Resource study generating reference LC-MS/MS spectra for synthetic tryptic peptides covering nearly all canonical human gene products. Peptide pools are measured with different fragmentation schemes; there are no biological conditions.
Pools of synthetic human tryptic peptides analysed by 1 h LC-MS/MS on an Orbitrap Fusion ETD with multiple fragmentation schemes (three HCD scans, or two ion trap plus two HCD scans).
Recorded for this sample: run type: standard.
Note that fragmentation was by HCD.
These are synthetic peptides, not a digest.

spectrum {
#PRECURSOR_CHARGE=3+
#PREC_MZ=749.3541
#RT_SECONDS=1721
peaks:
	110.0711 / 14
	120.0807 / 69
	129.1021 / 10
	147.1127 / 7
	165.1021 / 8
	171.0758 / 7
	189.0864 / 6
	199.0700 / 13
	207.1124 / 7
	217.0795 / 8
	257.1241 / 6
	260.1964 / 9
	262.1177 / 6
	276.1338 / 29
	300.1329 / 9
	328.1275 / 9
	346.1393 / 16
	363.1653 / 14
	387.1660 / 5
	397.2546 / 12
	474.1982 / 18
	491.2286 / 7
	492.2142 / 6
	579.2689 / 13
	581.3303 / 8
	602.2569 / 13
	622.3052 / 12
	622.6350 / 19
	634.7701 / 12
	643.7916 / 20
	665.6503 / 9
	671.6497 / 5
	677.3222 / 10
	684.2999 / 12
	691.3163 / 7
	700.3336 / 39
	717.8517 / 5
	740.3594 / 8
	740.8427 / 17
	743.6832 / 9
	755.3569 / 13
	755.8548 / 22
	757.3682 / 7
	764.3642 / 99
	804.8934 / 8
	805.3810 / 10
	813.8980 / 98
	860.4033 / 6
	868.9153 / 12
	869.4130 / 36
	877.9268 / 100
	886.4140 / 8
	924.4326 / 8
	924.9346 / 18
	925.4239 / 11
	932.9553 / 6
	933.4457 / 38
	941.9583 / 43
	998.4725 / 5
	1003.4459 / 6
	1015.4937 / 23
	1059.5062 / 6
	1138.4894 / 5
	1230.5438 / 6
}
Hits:
  ESFQQVQLERDEC(+57.02)AEHLK (confident)
Precursor error: -1.3 ppm
Share of listed intensity explained: 77%
Cleavages seen: 13 of 17
Residues whose order the peaks leave open: E1-S2, R10-D11, C13-E15
Peaks accounted for:
immonium H 110.07
immonium F 120.08
y1-H2O+ 129.10
y1+ 147.11
a2+ 189.09
b2-H2O+ 199.07
b2+ 217.08
internal QQ 257.12
y2+ 260.20
internal FQ 276.13
b3-H2O+ 346.14
internal SFQ 363.17
y3+ 397.25
b4-H2O+ 474.20
b4+ 492.21
y9++ 579.27
b5-H2O+ 602.26
y10++ 643.79
y11++ 700.33
precursor-NH3+++ 743.68
y12-H2O++ 755.36
y12-NH3++ 755.85
y6+ 757.37
y12++ 764.36
y13-H2O++ 804.89
y13-NH3++ 805.38
y13++ 813.90
y14-H2O++ 868.92
y14-NH3++ 869.41
y14++ 877.93
y7+ 886.41
y15-H2O++ 932.96
y15-NH3++ 933.45
y15++ 941.96
y16++ 1015.49